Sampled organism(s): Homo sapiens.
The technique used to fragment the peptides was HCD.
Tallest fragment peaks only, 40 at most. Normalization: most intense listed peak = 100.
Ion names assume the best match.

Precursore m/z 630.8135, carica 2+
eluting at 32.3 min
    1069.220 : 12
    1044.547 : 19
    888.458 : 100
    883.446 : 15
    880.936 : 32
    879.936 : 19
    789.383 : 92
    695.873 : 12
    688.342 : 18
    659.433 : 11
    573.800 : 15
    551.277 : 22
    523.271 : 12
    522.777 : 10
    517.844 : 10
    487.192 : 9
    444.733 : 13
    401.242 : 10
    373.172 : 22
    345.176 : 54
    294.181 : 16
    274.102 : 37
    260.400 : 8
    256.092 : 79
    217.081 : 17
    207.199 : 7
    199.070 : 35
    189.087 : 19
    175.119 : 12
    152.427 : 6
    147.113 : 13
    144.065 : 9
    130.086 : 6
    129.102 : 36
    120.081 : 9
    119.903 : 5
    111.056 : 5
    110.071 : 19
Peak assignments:
ion	m/z
y(1) +K	147.113
y(2) +F	294.181
y(4) +EQ	551.277
y(5) +H	688.342
y(6) +T	789.383
y(7) +V	888.458
y(7)++	444.733
y(9) +GV	1044.547
y(9)++	522.777
b(2) +DT	217.081
b(3) +G	274.102
b(4) +V	373.172
y(1)-H2O	129.102
y(1)-NH3	130.086
b(2)-H2O	199.070
b(3)-H2O	256.092
a(2)	189.087
a(4)	345.176
immonium H	110.071
immonium F	120.081
Ranked matches:
1) DTGVVTHEQFK - 99%
Chemical formula: C55H85N15O19 | Theoretical neutral mass: 1259.6146 Da | Precursor error: -1.7 ppm | Bonds covered: 8 of 10 | Organism: Homo sapiens | Observed mass: 1259.612 Da